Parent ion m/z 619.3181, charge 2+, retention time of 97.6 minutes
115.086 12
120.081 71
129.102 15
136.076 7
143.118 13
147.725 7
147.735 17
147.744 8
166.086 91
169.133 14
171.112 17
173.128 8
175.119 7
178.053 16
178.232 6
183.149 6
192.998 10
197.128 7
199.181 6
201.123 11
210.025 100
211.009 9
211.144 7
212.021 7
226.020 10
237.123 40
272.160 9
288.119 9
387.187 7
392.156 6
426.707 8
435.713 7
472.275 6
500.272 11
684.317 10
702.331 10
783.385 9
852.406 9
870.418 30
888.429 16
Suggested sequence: VATDLN[Deamidated]SVSLAF
Posterior probability: 95%
Alternative assignments: none
Monoisotopic mass: 1236.6238 Da
Precursor error: -1.7 ppm
Explained intensity: 55%
Bond coverage: 8 of 11
From protein: Replicase polyprotein 1ab (CGI_10012241, K1RAJ7)
Position in protein: 494-505
Stretches of unproven order: V1-A2, N6-S7, V8-S9
Ions assigned: 166.086 y1 | 237.123 y2 | 171.112 b2 | 272.160 b3 | 387.187 b4 | 500.272 b5 | 702.331 b7 | 888.429 b9 | 684.317 b7-18 | 783.385 b8-18 | 870.418 b9-18 | 143.118 a2 | 472.275 a5 | 173.128 internal-SL-28 | 201.123 internal-SL | 288.119 internal-ATD | 120.081 immonium F

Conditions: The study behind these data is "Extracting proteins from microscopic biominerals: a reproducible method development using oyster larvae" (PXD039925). The biological material was derived from Magallana hongkongensis. Method development for extracting proteins from microscopic biominerals, using the larval shells of the Hong Kong oyster. Shell proteins were extracted and analysed by bottom-up proteomics to establish a reproducible workflow. The sample: material: larval shell; time: larva. Proteins were subjected to digestion with trypsin. How were the spectra acquired? On Orbitrap Fusion Lumos, using HCD.